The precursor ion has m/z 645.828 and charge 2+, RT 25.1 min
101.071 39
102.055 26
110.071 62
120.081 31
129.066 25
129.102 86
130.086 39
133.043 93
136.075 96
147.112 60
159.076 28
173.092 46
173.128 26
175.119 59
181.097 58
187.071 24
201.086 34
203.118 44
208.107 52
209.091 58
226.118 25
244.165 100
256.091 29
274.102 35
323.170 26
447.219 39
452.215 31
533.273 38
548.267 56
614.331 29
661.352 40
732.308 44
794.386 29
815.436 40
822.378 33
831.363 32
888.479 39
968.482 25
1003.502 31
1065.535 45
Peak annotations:
a1: 101.071
Imm-E: 102.055
y1-18: 129.102
y1-17: 130.086
Imm-C(cam): 133.043
y1: 147.112
b2-18: 208.107
b2-17: 209.091
b2: 226.118
y2: 244.165
b3: 323.170
internal PPQE: 452.215
y9(2+): 533.273
y5: 614.331
y8: 968.482
y9: 1065.535
Match: QPPPQEPC[Carbamidomethyl]IPK [99%]
Elemental formula: C57H91N15O17S
Intensity explained: 44%
Backbone bonds with an ion: 5 of 10
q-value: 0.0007
Observed mass: 1289.641 Da
Peptide ends: one end was not made by the enzyme
Order not shown by the fragments: Q1-P2, P4-E6, P7-I9

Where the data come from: The material is from Homo sapiens. Sample details: material: saliva. Proteolysis was carried out with trypsin. Fragment spectra were generated by HCD and measured on Q Exactive.